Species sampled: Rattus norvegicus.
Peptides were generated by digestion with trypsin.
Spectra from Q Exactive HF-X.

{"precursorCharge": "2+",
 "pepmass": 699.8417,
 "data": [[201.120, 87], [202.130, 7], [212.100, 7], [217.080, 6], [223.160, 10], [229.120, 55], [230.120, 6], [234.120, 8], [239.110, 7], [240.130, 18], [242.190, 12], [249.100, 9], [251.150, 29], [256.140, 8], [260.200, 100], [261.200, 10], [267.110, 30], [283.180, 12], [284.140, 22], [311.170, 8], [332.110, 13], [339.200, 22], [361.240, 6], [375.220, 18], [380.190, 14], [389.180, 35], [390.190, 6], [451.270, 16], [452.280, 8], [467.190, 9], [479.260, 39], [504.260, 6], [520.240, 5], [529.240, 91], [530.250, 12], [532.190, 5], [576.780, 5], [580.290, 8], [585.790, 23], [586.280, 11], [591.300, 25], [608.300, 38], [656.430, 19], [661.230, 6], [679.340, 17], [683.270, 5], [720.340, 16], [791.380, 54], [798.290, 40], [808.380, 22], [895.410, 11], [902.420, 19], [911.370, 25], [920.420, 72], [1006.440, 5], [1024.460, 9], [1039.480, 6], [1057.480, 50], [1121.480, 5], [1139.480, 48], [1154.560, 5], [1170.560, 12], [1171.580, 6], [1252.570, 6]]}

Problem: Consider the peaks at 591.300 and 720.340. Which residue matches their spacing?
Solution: Taking the difference yields 129.040, in agreement with glutamate (E), residue mass 129.043.

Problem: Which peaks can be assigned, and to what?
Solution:
mz,ion
260.200,y2
375.220,y3
504.260,y4
591.300,y5
720.340,y6
791.380,y7
920.420,y8
1057.480,y9
529.240,y9^2+
1170.560,y10
585.790,y10^2+
229.120,b2
479.260,b4
608.300,b5
679.340,b6
808.380,b7
895.410,b8
1024.460,b9
1139.480,b10
1252.570,b11
902.420,y8-H2O
1039.480,y9-H2O
520.240,y9-H2O^2+
576.780,y10-H2O^2+
1006.440,b9-H2O
1121.480,b10-H2O
201.120,a2
217.080,internal ES
249.100,internal HE-H2O
251.150,internal LH
267.110,internal HE
332.110,internal SED
380.190,internal LHE
467.190,internal HEAE

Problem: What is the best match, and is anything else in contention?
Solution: DILHEAESEDLK - 0.99